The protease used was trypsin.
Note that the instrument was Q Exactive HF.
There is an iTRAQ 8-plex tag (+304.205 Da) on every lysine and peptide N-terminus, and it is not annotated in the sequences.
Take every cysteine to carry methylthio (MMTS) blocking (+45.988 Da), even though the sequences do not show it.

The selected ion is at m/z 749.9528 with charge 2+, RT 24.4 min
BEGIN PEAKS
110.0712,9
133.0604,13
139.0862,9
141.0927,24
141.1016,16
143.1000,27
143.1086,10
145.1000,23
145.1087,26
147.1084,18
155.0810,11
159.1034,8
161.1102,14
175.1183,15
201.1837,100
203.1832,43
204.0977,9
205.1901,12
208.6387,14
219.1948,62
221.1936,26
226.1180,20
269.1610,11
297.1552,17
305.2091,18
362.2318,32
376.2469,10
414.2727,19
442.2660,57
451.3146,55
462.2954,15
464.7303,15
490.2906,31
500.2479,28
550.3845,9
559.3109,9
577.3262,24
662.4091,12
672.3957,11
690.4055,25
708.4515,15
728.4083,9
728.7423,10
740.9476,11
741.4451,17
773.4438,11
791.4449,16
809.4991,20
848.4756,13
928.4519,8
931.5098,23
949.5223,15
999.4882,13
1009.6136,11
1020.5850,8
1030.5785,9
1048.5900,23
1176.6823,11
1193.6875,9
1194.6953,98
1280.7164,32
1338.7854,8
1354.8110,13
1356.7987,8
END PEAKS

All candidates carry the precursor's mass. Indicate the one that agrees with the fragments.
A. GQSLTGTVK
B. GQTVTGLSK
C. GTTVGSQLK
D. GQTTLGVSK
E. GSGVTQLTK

Answer: A
Matched b and y ion counts: 13 for A, 10 for B, 3 for C, 5 for D and 3 for E.

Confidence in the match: 0.99
Peaks accounted for:
  305.2091 cleaved tag
  362.2318 b1
  451.3146 y1
  462.2954 a2
  490.2906 b2
  550.3845 y2
  559.3109 b3-18
  577.3262 b3
  662.4091 a4
  672.3957 b4-18
  690.4055 b4
  708.4515 y4
  740.9476 p-18^2
  741.4451 p-17^2
  773.4438 b5-18
  791.4449 b5
  809.4991 y5
  848.4756 b6
  931.5098 b7-18
  949.5223 b7
  1009.6136 y7
  1030.5785 b8-18
  1048.5900 b8